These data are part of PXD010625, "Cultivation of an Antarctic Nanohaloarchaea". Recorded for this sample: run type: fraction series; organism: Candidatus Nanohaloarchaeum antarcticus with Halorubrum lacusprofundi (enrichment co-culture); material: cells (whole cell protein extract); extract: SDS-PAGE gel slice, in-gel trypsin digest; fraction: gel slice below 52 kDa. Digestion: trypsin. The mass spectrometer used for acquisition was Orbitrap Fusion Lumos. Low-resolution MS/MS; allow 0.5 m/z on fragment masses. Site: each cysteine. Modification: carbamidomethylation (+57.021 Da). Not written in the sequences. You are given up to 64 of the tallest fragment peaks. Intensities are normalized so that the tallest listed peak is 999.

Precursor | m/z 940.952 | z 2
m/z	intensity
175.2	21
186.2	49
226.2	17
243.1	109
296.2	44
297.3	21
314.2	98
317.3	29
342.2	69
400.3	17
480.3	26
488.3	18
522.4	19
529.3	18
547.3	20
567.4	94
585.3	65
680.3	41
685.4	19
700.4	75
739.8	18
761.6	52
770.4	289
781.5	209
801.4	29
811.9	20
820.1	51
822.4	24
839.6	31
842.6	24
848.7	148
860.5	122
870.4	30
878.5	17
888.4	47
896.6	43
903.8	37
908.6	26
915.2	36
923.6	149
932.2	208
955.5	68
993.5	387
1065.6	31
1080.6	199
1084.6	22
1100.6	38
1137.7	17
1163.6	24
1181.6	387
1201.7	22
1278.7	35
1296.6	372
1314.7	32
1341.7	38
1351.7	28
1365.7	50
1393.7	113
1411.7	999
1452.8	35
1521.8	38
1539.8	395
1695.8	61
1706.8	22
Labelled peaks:
- 175.2: y1+
- 317.3: y3+
- 480.3: y4+
- 680.3: y6+
- 781.5: y7+
- 896.6: y8+
- 993.5: y9+
- 1080.6: y10+
- 1181.6: y11+
- 1296.6: y12+
- 1411.7: y13+
- 1539.8: y14+
- 770.4: y14++
- 820.1: y15++
- 1695.8: y16+
- 848.7: y16++
- 186.2: b2+
- 243.1: b3+
- 342.2: b4+
- 585.3: b6+
- 700.4: b7+
- 801.4: b8+
- 888.4: b9+
- 1100.6: b11+
- 1201.7: b12+
- 1314.7: b13+
- 1706.8: b17+
- 878.5: y8-H2O+
- 1163.6: y11-H2O+
- 1278.7: y12-H2O+
- 1393.7: y13-H2O+
- 1521.8: y14-H2O+
- 226.2: b3-NH3+
- 870.4: b9-H2O+
- 314.2: a4+
- 860.5: a9+
- 567.4: y5+ or b6-H2O+
- 932.2: precursor-H2O++
Rank 1: GQGVKN[Deamidated]DTSPDTISYAAR - confident, 99%
Elemental formula: C78H125N23O31; Matched intensity: 85%; Cleavages seen: 15 of 17; Observed mass: 1879.889 Da; Stretches of unproven order: G1-Q2